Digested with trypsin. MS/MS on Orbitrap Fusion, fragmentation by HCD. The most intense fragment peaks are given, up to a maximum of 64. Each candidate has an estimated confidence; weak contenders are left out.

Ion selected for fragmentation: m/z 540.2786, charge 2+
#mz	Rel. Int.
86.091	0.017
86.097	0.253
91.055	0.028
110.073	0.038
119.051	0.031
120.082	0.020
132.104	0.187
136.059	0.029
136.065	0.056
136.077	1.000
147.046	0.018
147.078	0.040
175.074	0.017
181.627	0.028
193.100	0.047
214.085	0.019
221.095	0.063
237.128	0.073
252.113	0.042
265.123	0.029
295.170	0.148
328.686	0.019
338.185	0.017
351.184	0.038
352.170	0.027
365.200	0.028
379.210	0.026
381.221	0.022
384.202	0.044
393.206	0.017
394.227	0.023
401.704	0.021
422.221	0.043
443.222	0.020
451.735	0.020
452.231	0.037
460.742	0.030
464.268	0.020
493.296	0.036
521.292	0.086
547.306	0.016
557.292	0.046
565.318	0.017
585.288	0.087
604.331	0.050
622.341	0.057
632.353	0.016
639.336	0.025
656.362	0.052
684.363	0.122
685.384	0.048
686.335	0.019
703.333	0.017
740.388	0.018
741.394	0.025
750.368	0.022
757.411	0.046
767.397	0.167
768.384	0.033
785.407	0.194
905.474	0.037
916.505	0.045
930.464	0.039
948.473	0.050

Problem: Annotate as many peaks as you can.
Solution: 132.104 (y1), 295.170 (y2), 632.353 (y5), 916.505 (y8), 221.095 (b2), 585.288 (b5), 684.363 (b6), 785.407 (b7), 393.206 (b7++), 948.473 (b8), 767.397 (b7-H2O), 768.384 (b7-NH3), 384.202 (b7-H2O++), 930.464 (b8-H2O), 193.100 (a2), 557.292 (a5), 656.362 (a6), 757.411 (a7), 237.128 (TY-CO internal), 252.113 (NH internal), 265.123 (TY internal), 351.184 (NHV internal), 365.200 (LNH internal), 422.221 (GLNH internal), 452.231 (NHVT internal), 464.268 (LNHV internal), 86.097 (L/I immonium), 110.073 (H immonium), 136.077 (Y immonium)

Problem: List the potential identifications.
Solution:
- YGLNHVTYL (0.99)

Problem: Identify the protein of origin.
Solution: Large ribosomal subunit protein eL8z (RPL7AA, P49692), residues 129 to 137; it is shared, with other genes numbering 4.

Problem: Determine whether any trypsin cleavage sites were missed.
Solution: No.